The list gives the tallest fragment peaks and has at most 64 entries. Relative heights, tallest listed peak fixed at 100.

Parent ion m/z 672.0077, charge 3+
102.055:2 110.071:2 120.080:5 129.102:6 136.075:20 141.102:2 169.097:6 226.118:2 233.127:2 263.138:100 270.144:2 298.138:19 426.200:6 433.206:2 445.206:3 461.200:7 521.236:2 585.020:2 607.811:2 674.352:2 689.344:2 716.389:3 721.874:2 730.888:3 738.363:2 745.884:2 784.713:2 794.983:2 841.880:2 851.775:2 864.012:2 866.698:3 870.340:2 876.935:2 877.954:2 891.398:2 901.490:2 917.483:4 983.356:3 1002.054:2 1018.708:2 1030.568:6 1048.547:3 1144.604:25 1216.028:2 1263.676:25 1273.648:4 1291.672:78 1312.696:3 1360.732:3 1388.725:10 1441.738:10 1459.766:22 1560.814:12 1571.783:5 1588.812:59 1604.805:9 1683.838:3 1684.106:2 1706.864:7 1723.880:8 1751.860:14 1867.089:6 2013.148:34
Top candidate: DKGAFRIEINFPAEYPF
How sure: very high
Molecular formula: C96H136N22O26
Calculated monoisotopic mass: 2012.9996 Da
Intensity explained: 78%
Protein match: Ubiquitin-conjugating enzyme E2 L3 (UBE2L3, Q3MHP1)
Location: 47-63
Measured neutral mass: 2013.001 Da
Order taken from the database: D1-E8, P16-F17
Identified fragments: y2 +PF (263.138), y3 +Y (426.200), b8 (917.483), b9 +I (1030.568), b10 +N (1144.604), b11 +F (1291.672), b12 +P (1388.725), b13 +A (1459.766), b14 +E (1588.812), b15 +Y (1751.860), y15-18^2+ (876.935), b2-18 (226.118), b11-18 (1273.648), b13-18 (1441.738), b13-17^2+ (721.874), b14-17 (1571.783), a11 (1263.676), a12 (1360.732), a14 (1560.814), a15 (1723.880), PA-28 internal (141.102), PA internal (169.097), PAE internal (298.138), FPAE internal (445.206), PAEY internal (461.200), immonium E (102.055), immonium F (120.080), immonium Y (136.075)

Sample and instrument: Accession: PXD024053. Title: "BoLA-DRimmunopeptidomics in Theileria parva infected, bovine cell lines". The biological material was derived from Bos taurus. Which protease was used? None; the peptides were measured undigested.